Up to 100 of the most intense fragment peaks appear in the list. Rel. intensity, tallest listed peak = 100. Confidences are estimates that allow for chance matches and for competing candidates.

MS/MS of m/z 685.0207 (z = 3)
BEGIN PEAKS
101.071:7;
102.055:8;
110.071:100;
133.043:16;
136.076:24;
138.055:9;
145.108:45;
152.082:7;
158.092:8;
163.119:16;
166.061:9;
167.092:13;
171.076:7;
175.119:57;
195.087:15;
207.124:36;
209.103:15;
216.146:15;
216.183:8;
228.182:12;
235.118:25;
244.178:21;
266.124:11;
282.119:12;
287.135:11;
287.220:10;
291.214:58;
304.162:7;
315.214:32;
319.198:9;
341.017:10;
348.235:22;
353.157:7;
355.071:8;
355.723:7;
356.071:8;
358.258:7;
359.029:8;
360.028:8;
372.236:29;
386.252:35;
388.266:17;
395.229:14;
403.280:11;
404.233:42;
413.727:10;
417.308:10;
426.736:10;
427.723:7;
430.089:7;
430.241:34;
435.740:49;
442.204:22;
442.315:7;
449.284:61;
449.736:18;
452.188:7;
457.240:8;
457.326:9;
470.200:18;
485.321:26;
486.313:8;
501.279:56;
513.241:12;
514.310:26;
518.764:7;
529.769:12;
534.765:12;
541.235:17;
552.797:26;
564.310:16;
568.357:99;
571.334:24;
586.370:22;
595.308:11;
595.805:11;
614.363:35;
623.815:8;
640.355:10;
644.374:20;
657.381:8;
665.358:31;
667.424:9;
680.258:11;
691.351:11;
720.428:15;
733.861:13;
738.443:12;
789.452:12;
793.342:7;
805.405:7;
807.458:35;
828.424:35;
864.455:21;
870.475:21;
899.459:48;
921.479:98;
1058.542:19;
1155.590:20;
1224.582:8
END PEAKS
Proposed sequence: (itraq4)-K(itraq4)YGTC(cam)PHGGYGLGLER (almost certain)
Calculated mass: 2052.0455 Da | Explained intensity: 29% | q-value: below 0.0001 | Protein match: Asparagine--tRNA ligase, cytoplasmic (Nars1, Q8BP47) | Order taken from the database: Y2-G3, L12-L14
Fragment matches: y1 at 175.12, y2 at 304.16, y6 at 644.37, y8 at 864.46, y9 at 921.48, y10 at 1058.54, y10^2+ at 529.77, y11 at 1155.59, b1 at 417.31, b3^2+ at 319.20, b4 at 738.44, b5^2+ at 449.74, b8^2+ at 595.31, b9^2+ at 623.82, b11^2+ at 733.86, y1-17 at 158.09, y2-17 at 287.14, y4-17 at 457.24, b4-18 at 720.43, Imm-E at 102.06, Imm-H at 110.07, Imm-C(cam) at 133.04, Imm-Y at 136.08, cleaved tag at 145.11, b8^2+ isotope at 595.81

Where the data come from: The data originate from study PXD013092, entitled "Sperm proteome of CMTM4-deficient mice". The biological material was derived from Mus musculus. The digestion used trypsin. Instrument | Q Exactive.